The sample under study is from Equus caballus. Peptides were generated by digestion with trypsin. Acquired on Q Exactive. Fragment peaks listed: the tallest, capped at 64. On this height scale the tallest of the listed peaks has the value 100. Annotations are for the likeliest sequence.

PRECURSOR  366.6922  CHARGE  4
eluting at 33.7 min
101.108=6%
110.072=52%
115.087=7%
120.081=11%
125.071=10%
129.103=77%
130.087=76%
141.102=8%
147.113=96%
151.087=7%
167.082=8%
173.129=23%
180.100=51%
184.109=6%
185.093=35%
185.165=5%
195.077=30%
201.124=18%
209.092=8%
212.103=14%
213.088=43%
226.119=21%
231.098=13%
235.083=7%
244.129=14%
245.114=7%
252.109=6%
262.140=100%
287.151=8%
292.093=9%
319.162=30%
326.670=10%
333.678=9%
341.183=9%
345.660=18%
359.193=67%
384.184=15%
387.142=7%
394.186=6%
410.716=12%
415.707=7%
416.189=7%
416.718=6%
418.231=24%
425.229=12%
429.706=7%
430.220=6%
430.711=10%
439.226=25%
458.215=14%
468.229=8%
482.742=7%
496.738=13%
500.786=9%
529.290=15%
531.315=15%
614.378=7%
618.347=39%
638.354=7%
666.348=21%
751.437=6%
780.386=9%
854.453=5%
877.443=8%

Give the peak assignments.
262.140	y2
147.113	y1
129.103	y1-18
130.087	y1-17
359.193	y3
110.072	imm H
180.100	y3^2
213.088	b2
185.093	a2
195.077	b2-18
666.348	y12-17^2
226.119	int PAG
384.184	b6^2
212.103	int PN
244.129	y2-18
496.738	b9^2
120.081	imm F
500.786	y9^2
341.183	y3-18
468.229	b8^2
245.114	y2-17
101.108	imm K
184.109	int PN-28
252.109	int NH

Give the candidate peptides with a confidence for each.
DPNHFRPAGLPDK (0.99)

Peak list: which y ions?
y1, y2, y3 and y9.

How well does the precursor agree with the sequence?
The expected m/z is 366.6902, making the error +5.4 ppm.

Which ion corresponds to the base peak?
m/z 262.140 represents y2, namely the last 2 residues (DK), charge 1+.